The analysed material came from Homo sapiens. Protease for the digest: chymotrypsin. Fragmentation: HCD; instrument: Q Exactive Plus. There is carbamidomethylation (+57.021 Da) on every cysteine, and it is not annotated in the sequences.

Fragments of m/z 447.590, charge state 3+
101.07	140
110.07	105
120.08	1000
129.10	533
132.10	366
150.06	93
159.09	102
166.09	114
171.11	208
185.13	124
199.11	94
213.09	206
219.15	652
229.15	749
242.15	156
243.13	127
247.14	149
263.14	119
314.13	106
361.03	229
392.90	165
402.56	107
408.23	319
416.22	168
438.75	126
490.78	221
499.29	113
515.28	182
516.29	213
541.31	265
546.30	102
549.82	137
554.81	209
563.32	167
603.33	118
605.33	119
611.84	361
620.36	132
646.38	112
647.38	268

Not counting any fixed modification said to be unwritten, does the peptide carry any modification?
No.

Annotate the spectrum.
132.10 = y1 | 620.36 = y10 2+ | 199.11 = b2 | 314.13 = b3 | 541.31 = b9 2+ | 605.33 = b10 2+ | 242.15 = y2-H2O | 243.13 = y2-NH3 | 563.32 = y9-NH3 2+ | 611.84 = y10-NH3 2+ | 171.11 = a2 | 101.07 = immonium Q

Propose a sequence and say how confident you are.
  TPDEKLRLQQL (99%)

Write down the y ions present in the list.
y1 and y10.

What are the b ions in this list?
b2, b3, b9 and b10.